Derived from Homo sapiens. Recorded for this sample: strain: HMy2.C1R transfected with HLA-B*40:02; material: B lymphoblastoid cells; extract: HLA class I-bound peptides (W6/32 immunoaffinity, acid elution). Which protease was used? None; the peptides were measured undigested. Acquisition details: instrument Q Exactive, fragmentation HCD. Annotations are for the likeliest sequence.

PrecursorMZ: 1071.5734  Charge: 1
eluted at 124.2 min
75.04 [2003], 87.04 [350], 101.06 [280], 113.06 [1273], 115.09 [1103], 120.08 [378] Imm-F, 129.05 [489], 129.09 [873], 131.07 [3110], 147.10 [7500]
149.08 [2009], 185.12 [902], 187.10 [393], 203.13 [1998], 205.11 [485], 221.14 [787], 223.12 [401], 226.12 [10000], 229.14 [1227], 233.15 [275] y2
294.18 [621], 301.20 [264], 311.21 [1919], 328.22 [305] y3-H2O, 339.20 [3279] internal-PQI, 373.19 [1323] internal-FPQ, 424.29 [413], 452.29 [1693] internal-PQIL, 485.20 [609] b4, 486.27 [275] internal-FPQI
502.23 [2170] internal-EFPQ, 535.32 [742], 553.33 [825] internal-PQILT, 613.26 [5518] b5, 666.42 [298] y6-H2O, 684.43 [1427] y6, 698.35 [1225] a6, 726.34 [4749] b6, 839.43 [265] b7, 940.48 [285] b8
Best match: (-17.03)-QEFPQILTL (confident, 99%)
Modified residues: cyclisation to pyroglutamate on the N-terminus
Calculated mass: 1070.5648 Da
Error: +1.2 ppm
Matched intensity: 39%